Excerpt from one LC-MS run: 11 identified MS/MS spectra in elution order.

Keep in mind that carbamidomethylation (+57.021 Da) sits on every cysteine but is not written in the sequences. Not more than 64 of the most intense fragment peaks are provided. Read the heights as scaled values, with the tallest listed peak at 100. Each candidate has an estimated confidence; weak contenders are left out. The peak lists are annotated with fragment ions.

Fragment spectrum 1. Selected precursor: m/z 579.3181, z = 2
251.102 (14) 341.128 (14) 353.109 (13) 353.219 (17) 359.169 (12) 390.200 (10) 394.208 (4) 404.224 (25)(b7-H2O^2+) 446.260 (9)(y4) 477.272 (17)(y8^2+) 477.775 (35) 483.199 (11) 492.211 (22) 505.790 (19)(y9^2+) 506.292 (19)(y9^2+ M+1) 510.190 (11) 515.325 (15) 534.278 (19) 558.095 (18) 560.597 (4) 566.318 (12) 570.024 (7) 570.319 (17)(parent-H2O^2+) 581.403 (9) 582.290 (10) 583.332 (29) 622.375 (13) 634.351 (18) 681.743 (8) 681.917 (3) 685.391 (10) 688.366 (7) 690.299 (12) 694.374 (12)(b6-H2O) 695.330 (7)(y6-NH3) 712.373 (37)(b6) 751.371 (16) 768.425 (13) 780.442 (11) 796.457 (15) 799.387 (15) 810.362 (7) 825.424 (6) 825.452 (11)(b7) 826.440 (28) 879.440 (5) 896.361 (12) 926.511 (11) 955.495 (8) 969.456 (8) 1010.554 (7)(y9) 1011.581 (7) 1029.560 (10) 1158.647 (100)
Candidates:
- FGKLEHIEGK	90%

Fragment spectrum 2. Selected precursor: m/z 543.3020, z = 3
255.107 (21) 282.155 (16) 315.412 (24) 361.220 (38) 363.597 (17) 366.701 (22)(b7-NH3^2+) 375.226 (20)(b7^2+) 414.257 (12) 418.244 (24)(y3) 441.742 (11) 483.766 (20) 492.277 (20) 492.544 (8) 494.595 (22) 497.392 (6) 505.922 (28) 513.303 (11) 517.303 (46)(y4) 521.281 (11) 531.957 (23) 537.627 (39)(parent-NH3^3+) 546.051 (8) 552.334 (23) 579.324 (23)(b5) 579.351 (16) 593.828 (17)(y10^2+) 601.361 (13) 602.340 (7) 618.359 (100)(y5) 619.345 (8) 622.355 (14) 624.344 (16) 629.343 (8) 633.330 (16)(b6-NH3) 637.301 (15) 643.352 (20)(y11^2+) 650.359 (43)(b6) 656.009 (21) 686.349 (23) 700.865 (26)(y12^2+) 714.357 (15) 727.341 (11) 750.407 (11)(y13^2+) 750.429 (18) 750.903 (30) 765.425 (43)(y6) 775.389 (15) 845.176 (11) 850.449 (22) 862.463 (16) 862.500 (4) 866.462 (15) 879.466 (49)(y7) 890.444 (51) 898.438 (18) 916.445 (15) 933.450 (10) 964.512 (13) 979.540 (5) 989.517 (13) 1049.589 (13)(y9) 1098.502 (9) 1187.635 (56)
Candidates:
- KVDVHAVNFTVDRK	99%

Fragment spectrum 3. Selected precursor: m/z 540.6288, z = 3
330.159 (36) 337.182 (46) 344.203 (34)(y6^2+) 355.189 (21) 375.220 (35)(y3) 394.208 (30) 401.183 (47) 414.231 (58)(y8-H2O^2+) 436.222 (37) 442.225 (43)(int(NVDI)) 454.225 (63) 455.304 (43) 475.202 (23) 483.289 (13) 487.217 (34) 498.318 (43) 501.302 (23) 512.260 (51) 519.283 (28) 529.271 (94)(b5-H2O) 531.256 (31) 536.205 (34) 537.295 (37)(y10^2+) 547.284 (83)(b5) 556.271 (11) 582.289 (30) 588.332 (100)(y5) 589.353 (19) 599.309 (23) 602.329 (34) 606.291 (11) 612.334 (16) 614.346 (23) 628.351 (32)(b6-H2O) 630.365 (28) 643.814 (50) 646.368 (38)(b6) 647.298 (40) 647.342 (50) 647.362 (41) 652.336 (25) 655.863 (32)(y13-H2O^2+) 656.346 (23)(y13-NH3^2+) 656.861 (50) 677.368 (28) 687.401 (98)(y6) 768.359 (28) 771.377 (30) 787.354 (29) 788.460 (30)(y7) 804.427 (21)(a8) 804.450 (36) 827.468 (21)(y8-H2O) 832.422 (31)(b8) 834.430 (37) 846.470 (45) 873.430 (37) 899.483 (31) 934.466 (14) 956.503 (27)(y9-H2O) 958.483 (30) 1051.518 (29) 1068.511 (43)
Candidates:
- KYPGTVEGTVNVDIK	90%

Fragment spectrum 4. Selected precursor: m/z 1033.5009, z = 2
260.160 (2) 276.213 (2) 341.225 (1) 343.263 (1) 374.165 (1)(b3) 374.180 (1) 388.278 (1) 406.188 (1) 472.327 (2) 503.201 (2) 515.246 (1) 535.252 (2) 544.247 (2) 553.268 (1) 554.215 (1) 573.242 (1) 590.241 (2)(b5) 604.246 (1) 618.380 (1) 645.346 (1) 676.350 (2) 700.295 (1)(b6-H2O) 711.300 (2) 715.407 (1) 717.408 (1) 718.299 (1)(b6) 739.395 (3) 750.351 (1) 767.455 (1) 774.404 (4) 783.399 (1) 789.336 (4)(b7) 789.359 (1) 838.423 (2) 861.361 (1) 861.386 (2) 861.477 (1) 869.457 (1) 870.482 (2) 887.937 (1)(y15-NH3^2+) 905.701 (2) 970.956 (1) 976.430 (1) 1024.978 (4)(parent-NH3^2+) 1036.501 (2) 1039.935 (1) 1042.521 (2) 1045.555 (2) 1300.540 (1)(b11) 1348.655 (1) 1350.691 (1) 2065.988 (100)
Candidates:
- (-17.03)-QYVESQAAYNYYNTLKK	90%

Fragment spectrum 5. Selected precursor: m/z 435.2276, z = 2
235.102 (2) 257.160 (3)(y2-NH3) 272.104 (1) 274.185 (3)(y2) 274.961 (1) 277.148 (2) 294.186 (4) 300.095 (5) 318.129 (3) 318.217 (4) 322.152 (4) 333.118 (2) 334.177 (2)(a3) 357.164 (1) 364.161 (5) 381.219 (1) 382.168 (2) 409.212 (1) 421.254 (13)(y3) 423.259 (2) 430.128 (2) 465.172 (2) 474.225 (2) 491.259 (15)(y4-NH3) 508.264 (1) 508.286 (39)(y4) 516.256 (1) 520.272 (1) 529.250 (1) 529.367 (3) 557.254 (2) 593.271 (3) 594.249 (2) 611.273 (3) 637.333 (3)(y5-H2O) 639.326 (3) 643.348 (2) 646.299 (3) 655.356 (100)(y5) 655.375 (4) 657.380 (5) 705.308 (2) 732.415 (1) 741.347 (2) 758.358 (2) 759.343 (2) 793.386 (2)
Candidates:
- DVFSFVR	98%

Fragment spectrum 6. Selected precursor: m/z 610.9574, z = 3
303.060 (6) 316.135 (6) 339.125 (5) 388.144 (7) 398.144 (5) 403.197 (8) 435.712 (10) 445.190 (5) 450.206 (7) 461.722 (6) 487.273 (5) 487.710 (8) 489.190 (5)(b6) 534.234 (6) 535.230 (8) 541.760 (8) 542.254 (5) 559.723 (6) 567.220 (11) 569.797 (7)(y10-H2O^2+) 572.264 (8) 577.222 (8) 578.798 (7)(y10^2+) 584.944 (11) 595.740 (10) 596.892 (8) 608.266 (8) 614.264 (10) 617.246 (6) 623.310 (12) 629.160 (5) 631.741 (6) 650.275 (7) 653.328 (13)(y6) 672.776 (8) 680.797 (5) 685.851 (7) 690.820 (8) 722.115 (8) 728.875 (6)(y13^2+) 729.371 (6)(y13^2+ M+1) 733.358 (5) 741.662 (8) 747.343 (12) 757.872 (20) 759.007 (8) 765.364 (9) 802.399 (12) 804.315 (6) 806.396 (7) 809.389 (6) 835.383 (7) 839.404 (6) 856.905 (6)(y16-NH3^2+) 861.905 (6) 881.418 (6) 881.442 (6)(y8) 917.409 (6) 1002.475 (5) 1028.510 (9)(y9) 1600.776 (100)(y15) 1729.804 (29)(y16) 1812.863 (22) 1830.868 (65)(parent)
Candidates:
- TESGGGWKFDLSNTFGK	99%

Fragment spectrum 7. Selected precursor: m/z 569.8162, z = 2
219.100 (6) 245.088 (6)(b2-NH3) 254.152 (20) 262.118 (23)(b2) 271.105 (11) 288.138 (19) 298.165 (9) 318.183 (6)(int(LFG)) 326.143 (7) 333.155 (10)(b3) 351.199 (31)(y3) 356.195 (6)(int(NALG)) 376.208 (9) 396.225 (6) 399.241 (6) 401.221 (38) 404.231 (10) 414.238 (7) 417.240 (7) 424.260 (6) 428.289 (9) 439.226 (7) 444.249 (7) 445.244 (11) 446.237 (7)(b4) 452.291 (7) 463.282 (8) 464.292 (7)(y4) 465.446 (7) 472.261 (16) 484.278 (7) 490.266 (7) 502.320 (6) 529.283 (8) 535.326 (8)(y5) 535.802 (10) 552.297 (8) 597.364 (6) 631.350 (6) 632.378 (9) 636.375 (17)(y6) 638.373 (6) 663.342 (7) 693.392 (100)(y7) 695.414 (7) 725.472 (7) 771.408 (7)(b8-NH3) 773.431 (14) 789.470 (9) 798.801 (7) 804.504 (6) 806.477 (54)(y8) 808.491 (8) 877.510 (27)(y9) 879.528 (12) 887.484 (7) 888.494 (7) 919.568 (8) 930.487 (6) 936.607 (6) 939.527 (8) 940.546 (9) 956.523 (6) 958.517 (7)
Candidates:
- FNALGTALFGK	99%

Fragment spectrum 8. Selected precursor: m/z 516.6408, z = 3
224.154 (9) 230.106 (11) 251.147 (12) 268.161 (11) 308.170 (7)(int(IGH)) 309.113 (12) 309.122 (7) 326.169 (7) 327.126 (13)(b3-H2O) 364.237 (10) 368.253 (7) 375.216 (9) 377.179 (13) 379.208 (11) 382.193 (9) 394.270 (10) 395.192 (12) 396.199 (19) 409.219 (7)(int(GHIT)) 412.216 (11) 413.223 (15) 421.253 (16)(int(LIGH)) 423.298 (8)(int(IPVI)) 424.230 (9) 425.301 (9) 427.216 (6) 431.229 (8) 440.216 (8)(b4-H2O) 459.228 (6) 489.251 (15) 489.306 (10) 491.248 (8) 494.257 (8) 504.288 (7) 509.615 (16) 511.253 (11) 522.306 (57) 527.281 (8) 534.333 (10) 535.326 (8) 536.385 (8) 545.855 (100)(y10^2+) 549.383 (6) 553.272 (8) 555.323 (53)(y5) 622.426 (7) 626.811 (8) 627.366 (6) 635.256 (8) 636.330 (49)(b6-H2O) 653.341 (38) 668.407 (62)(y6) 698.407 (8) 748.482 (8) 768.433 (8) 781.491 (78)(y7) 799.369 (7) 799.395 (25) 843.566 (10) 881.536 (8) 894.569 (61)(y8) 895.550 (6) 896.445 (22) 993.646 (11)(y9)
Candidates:
- ETNIPVILIGHITK	90%

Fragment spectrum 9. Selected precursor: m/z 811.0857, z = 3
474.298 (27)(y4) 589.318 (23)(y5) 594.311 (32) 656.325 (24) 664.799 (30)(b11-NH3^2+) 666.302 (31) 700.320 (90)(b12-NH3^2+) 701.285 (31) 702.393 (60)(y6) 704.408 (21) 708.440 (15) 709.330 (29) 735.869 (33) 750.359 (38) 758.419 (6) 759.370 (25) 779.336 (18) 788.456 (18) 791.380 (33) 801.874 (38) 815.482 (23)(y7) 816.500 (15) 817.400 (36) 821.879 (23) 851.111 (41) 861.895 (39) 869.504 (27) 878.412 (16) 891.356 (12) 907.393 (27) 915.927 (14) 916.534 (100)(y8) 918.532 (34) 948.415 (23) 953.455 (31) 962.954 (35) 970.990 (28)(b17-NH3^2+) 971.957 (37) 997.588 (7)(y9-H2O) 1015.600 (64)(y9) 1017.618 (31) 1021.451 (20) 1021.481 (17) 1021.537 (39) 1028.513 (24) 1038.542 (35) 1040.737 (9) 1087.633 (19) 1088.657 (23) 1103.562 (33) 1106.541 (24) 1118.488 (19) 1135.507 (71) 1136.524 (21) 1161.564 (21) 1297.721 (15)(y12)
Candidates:
- NLELYHSYNPNAVTLLDVIDK	90%

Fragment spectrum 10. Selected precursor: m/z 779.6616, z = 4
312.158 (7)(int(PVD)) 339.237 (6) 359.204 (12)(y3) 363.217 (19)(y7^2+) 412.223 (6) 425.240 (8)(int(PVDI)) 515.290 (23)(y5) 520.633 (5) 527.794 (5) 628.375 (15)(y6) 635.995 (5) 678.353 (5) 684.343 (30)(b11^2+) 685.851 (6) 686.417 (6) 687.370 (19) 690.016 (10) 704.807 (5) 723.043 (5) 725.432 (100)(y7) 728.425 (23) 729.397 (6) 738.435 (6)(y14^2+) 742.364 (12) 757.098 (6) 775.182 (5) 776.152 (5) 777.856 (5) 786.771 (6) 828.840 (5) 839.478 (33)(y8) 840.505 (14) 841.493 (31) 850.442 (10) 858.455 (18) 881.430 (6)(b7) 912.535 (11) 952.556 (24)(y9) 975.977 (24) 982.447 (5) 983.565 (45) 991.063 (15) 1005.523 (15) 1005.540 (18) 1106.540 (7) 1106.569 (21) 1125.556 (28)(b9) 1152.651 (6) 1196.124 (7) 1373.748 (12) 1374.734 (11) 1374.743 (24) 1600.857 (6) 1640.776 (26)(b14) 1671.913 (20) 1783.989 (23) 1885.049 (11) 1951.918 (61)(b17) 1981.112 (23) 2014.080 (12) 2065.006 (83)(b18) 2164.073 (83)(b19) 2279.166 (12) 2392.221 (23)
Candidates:
- IVRHEDMPFLEDGTPVDIVLNPLGVPSR	90%

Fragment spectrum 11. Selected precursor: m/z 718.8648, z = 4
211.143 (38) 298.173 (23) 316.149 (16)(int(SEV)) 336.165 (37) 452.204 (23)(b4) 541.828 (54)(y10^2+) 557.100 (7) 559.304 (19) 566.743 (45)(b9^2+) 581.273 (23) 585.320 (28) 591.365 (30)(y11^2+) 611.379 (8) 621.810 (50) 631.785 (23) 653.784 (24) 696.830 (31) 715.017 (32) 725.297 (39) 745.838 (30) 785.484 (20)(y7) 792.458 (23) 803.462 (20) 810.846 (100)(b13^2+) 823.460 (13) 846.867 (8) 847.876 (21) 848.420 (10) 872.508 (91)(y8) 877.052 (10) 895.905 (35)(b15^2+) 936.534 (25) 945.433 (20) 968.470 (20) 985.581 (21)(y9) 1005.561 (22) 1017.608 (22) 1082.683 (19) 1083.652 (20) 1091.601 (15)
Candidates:
- GAWHEWDIHEIDMAVPLSPSEVLLK	90%

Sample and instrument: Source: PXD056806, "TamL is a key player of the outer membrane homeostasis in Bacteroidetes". Sample species: Flavobacterium johnsoniae. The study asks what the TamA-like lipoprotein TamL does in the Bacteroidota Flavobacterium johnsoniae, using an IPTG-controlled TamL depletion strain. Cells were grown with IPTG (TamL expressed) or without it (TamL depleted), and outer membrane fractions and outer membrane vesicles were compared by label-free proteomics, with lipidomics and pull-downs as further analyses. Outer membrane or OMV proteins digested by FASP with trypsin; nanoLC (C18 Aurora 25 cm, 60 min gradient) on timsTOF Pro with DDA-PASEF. Digested with trypsin. Source instrument: timsTOF Pro.